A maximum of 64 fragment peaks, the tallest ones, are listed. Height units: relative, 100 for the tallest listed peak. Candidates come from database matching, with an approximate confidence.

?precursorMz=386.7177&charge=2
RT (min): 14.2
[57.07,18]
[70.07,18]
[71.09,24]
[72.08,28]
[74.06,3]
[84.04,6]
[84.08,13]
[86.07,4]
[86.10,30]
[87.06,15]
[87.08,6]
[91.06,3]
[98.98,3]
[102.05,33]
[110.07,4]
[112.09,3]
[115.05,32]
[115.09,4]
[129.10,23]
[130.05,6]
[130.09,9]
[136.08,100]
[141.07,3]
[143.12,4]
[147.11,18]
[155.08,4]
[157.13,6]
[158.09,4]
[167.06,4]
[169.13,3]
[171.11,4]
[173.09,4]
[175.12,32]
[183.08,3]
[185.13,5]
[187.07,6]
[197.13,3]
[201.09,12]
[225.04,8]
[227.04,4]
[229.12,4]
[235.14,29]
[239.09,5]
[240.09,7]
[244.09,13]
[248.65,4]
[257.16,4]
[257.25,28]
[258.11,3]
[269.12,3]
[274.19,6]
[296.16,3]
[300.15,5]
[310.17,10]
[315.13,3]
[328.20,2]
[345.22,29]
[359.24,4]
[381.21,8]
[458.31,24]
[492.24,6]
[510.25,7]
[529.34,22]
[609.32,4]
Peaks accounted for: 175.12 is y1, 274.19 is y2, 345.22 is y3, 458.31 is y4, 529.34 is y5, 115.05 is b2, 244.09 is b3, 315.13 is b4, 158.09 is y1-NH3, 257.16 is y2-NH3, 328.20 is y3-NH3, 87.06 is a2, 240.09 is internal GEA-H2O, 258.11 is internal GEA, 72.08 is Imm-V, 84.04 is Imm-E-H2O, 86.10 is Imm-L/I, 102.05 is Imm-E, 112.09 is Imm-R-NH3
Potential peptides: {"GGEALAVR": "99%"}
Modified residues: none | Formula: C32H57N11O11 | Monoisotopic mass: 771.4239 Da | Precursor mass error: -3.9 ppm | Bonds covered: 6 of 7 | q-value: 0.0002 | Taxon: Nitrospira moscoviensis | Residues whose order the peaks leave open: none

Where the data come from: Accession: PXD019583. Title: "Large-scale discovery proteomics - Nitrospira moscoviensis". Sample source (organism): Nitrospira moscoviensis. Soluble proteins: bead/sonication lysis, TCA precipitation, urea, DTT/IAM, trypsin, high pH RP fractionation (8 fractions). Membranes: French press, ultracentrifugation, DDM solubilisation, LysC/trypsin/chymotrypsin digests, Oasis HLB. Nano-LC DDA on Q Exactive Plus, duplicate injections. Experimental condition: run type: fraction series; strain: M-1; genome: NZ_CP011801.1; material: cells; medium: NOB mineral salts medium with nitrite; setting: membrane bioreactor, steady state; extract: soluble protein fraction, high pH reversed-phase fractionated; fraction: high pH fraction 2. Protein cleavage by trypsin.